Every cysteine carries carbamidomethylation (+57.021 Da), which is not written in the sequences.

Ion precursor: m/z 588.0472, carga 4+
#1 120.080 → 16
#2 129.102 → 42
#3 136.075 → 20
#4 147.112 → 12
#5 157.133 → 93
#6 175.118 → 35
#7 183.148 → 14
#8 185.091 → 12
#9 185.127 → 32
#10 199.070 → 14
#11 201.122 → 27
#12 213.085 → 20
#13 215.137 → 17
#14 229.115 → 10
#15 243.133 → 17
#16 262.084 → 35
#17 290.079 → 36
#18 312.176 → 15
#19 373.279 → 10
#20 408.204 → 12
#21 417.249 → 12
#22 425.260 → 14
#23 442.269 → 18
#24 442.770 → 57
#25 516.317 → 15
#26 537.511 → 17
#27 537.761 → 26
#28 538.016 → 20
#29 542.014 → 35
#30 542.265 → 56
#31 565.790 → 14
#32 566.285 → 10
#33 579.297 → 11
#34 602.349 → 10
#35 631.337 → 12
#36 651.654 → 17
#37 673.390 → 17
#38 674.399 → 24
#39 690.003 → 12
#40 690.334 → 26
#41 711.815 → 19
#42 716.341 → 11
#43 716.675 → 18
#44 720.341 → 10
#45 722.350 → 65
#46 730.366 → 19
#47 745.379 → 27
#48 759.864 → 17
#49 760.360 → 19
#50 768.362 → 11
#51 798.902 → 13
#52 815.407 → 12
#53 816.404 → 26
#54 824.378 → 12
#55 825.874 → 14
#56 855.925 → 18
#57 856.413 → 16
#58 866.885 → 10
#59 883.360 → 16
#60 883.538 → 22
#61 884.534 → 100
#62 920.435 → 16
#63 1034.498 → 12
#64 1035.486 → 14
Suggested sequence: AIPDLENHTLDQEKNDVIER, 99%
Formula: C99H161N29O37
Mass error: -0.5 ppm
Intensity explained: 37%
Cleavages seen: 13 of 19
Source protein: Chromo domain-containing protein cec-4 (cec-4, Q19972)
Position in protein: 213-232
Protein's organism: Caenorhabditis elegans
Peak assignments: a2 at 157.133, y1 at 175.118, b2 at 185.127, y3 at 417.249, y4 at 516.317, y18^4 at 542.014, y18^4+i at 542.265, y9^2 at 565.790, y5 at 631.337, y16^3 at 651.654, y17^3 at 690.003, y17^3+i at 690.334, y18^3 at 722.350, y12^2 at 730.366, y6 at 745.379, y13^2 at 798.902, y14^2 at 855.925, y15^2 at 920.435, y17^2 at 1034.498

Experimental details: Derived from Caenorhabditis elegans. Sample details: material: embryos; treatment: heat stress (26 °C); extract: GFP-Trap immunoprecipitation. Digestion: trypsin. The instrument was Orbitrap Exploris 480, and the fragmentation method was HCD.